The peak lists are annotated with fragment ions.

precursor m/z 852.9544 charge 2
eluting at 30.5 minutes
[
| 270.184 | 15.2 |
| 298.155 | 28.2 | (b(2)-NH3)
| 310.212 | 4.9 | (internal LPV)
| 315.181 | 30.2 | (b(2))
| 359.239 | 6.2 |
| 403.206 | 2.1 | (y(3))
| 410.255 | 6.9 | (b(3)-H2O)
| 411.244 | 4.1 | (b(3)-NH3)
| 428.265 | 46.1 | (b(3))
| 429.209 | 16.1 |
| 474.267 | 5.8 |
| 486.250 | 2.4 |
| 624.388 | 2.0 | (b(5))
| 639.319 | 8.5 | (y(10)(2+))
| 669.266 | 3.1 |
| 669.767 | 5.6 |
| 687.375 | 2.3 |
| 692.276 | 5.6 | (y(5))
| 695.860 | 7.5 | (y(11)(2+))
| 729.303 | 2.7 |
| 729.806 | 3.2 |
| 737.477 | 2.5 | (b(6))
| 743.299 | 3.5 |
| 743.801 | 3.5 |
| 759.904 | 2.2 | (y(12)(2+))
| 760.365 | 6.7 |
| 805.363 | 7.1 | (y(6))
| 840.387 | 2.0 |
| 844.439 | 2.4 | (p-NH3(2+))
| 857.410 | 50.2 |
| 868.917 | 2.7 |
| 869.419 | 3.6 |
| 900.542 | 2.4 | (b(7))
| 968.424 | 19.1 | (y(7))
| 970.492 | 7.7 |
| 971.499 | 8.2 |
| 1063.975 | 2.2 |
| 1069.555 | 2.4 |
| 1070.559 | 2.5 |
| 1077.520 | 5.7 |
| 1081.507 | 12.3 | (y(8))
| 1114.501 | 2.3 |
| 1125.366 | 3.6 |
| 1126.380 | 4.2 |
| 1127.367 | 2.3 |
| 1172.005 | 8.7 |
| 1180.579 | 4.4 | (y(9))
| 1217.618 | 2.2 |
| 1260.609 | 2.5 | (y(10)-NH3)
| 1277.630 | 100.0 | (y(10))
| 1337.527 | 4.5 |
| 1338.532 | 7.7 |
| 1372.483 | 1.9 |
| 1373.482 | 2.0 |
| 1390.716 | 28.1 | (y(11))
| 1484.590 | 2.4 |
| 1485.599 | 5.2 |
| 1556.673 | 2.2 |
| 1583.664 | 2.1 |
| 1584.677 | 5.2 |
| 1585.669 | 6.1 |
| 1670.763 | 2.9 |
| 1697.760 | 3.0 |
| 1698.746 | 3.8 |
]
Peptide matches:
* WKLPVIYIC[+57.0215]ENNR [fairly high]
Modifications: carbamidomethylation on C9
Calculated mass: 1703.8817 Da
Precursor error: +7.3 ppm
Bonds covered: 9 of 12
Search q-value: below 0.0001
Source protein: Pyruvate dehydrogenase E1 component subunit alpha (pdhA, A0AAE6FZ56)
Residues whose order the peaks leave open: C9-E10, N11-R13

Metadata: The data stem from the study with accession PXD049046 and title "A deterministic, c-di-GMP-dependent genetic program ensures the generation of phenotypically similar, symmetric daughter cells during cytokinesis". The sample derives from Myxococcus xanthus. Experimental condition: material: cells; treatment: biotin 100 µM and cephalexin 35 µg/ml; time: 4 h; medium: 1% CTT liquid medium; extract: streptavidin enrichment of biotinylated proteins, on-bead tryptic digest. The protease used was trypsin. Instrument and fragmentation method: Orbitrap Exploris 480, HCD.